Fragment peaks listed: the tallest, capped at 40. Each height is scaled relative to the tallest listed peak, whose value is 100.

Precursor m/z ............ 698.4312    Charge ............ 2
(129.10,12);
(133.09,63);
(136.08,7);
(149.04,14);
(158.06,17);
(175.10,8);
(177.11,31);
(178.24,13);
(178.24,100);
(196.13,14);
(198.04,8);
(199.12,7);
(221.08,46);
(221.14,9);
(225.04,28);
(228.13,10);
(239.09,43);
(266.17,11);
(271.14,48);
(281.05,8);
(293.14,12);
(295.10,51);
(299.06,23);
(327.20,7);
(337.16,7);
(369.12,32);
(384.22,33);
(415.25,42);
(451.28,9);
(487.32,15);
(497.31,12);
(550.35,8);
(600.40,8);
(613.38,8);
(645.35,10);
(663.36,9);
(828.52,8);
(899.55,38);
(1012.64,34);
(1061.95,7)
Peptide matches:
  (carb)-NLLLAEVINIIK | 90%
Calculated monoisotopic mass: 1394.8497 Da
Error: -1.3 ppm
Intensity explained: 27%
Backbone bonds with an ion: 7 of 11
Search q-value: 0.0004
Source protein: 4-aminobutyrate aminotransferase, mitochondrial (ABAT, P80404)
Location: 389-400
Taxon: Homo sapiens
Precursor neutral mass: 1394.848 Da
Fragment annotation: 129.10 is y(1)-H2O+, 158.06 is b(1)+, 271.14 is b(2)+, 327.20 is internal VIN, 384.22 is b(3)+, 487.32 is y(4)+, 497.31 is b(4)+, 600.40 is y(5)+, 828.52 is y(7)+, 899.55 is y(8)+, 1012.64 is y(9)+

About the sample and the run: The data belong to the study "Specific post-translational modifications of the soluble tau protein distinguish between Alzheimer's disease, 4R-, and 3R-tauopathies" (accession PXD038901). The sample is from Homo sapiens. Recorded for this sample: material: post mortem brain cortex. The proteins were cleaved with trypsin. Instrument: Orbitrap Fusion Lumos, HCD.